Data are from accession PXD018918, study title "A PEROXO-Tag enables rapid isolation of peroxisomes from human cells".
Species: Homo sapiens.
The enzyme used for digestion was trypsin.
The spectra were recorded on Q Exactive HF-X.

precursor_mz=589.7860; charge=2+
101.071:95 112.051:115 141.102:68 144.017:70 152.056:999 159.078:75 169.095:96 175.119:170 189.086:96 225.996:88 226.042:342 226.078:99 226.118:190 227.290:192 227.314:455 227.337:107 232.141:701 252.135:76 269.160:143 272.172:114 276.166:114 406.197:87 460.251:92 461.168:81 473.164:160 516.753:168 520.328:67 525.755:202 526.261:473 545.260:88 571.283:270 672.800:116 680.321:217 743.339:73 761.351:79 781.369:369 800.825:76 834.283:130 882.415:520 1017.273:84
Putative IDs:
1. AGPATTTSSETR	99%
Calculated monoisotopic mass: 1177.5575 Da
Precursor mass error: -0.0 ppm
From protein: Biorientation of chromosomes in cell division protein 1-like 1 (BOD1L1, Q8NFC6)
Residues: 1535-1546
Taxon: Homo sapiens
Neutral mass: 1177.557 Da
Order not shown by the fragments: A1-G2, T7-E10
Marked peaks:
882.415 → y8
781.369 → y7
680.321 → y6
525.755 → y10++
226.118 → b3
175.119 → y1
516.753 → y10-H2O++
276.166 → y2
101.071 → a2
545.260 → y11-H2O++